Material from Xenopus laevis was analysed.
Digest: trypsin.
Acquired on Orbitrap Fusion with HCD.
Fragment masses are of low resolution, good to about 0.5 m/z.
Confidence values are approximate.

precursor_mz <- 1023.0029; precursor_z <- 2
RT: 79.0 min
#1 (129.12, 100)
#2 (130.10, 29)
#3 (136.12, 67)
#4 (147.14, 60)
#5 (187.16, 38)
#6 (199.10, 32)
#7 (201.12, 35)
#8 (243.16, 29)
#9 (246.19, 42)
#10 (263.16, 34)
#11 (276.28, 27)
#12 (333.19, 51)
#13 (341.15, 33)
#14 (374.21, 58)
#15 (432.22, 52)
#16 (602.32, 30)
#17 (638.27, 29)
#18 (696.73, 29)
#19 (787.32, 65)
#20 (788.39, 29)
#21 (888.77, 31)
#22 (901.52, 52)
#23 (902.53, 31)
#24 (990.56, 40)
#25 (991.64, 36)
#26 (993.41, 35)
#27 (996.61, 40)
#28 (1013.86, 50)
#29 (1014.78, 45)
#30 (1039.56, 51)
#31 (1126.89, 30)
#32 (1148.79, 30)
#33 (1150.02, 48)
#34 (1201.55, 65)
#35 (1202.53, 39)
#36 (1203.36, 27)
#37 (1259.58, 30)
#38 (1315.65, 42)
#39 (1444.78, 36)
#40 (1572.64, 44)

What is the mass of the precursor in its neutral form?
2043.991 Da, calculated as (m/z − 1.00728) × 2.

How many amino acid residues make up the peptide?
Its length is 17 residues.

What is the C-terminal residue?
Lysine [K].

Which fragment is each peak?
| m/z | ion |
|---|---|
| 129.12 | y1-18 |
| 136.12 | Y immonium |
| 147.14 | y1 |
| 246.19 | b2 |
| 276.28 | y2 |
| 333.19 | y3 |
| 374.21 | b3 |
| 432.22 | y4 |
| 602.32 | b5 |
| 787.32 | y7 or y13^2+ |
| 901.52 | y8 |
| 902.53 | y8 iso1 |
| 1013.86 | precursor-18^2+ |
| 1201.55 | y10 |
| 1202.53 | y10 iso1 |
| 1572.64 | y13 |

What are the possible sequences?
MNQVEELYHNILEVGEK
Reliability: very strong